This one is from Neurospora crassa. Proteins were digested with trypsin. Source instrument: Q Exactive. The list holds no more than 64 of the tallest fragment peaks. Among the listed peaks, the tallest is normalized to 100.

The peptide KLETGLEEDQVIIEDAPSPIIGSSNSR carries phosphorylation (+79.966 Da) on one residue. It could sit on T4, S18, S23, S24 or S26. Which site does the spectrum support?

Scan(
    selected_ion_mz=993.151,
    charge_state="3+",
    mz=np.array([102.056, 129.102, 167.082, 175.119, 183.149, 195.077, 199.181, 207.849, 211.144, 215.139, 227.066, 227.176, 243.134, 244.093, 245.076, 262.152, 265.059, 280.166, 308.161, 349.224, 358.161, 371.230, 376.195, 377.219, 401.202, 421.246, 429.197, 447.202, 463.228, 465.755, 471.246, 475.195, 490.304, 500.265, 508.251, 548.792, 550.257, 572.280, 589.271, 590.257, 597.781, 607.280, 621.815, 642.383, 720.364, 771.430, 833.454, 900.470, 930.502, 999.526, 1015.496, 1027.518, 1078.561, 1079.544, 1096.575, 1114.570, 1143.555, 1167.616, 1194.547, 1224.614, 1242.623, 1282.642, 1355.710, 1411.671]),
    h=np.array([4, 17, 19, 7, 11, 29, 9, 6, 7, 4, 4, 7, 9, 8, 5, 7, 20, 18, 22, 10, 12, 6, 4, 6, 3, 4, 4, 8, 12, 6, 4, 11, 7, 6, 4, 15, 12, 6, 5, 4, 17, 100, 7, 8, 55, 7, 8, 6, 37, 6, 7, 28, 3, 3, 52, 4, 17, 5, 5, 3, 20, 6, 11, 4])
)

The evidence from y6 at 607.280, y7 at 720.364 and y9 at 930.502 fits S18 and not S23. Evidence: y6 at 607.280, y7 at 720.364 and y9 at 930.502. Fits S18. Does not fit S24. Checked against y6 at 607.280, y7 at 720.364 and y9 at 930.502: S18 fits, no fit for S26. Site: S18. Peptide: KLETGLEEDQVIIEDAPS[Phospho]PIIGSSNSR.

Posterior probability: 0.99
Peak annotations:
y1 175.12
y2 262.15
y3 376.20
y4 463.23
y5 550.26
y6 607.28
y7 720.36
y8 833.45
y9 930.50
y9²⁺ 465.76
y11 1194.55
y11²⁺ 597.78
b3 371.23
b6 642.38
b7 771.43
b8 900.47
b9 1015.50
b9²⁺ 508.25
b10 1143.56
b10²⁺ 572.28
b11 1242.62
b11²⁺ 621.82
b12 1355.71
y6-H2O 589.27
y6-NH3 590.26
y10-H3PO4 999.53
y10-H3PO4²⁺ 500.27
y11-H3PO4 1096.58
y11-H3PO4²⁺ 548.79
y12-H3PO4 1167.62
y13-H3PO4 1282.64
y14-H3PO4 1411.67
b11-H2O 1224.61
int PI-CO 183.15
int II-CO 199.18
int PI 211.14
int LE-CO 215.14
int ED-H2O 227.07
int II 227.18
int LE 243.13
int DQ 244.09
int ED 245.08
int PS[Phospho] 265.06
int IED 358.16
int LETG 401.20
int GLEE 429.20
int IIED 471.25
int PS[Phospho]PI 475.20
immonium E 102.06